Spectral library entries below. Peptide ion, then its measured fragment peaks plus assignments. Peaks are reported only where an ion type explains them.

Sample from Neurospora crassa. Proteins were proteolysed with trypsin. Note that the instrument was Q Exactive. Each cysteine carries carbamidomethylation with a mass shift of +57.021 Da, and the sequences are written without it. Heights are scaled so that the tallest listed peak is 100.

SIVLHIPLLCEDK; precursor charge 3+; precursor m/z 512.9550
110.0720; 39% = imm(H)
129.1020; 14% = y1-H2O
130.0860; 5% = y1-NH3
133.0430; 5% = imm(C(cam))
147.1130; 10% = y1
173.1280; 100% = a2
183.1490; 10% = internal-IP-CO
201.1230; 33% = b2
211.1440; 8% = internal-IP
223.1550; 25% = internal-LH-CO
251.1500; 26% = internal-LH
262.1400; 9% = y2
350.2180; 46% = internal-VLH
463.3010; 8% = internal-IVLH
551.2110; 17% = y4
664.2960; 14% = y5
728.3270; 6% = internal-PLLCED
874.4330; 45% = y7
987.5140; 7% = y8
P(correct): 0.99

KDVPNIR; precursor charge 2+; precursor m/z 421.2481
158.0920; 14% = y1-NH3
175.1190; 71% = y1
226.1190; 30% = b2-H2O
227.1030; 21% = b2-NH3
244.1290; 19% = b2
482.2750; 25% = y4-NH3
499.2990; 100% = y4
598.3670; 68% = y5
713.3930; 62% = y6
P(correct): 0.98